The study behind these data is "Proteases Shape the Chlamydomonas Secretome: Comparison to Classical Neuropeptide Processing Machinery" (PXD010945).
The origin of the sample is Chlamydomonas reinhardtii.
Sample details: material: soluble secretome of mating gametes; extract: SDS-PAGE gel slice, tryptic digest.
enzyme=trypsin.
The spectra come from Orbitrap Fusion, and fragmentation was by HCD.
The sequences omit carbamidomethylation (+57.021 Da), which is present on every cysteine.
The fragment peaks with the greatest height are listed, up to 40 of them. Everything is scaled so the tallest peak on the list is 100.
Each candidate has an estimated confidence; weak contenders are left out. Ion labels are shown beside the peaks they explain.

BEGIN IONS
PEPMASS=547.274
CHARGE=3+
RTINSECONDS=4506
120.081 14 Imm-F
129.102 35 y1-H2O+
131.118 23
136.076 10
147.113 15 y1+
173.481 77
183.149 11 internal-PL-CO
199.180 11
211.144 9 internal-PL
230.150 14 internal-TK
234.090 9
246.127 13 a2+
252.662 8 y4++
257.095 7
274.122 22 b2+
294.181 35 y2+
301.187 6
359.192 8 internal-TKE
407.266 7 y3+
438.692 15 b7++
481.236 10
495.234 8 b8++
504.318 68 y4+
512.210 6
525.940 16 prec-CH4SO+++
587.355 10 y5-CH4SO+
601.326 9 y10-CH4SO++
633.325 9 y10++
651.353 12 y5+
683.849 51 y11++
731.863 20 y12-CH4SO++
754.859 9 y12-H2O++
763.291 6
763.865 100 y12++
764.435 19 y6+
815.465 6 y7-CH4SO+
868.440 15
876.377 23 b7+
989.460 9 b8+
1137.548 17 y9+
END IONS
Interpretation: LCTKEEDLM(+15.99)PLFK, 99%
Mods: oxidation on M9 | Formula: C72H118N16O23S2 | Share of listed intensity explained: 77% | Species: Chlamydomonas reinhardtii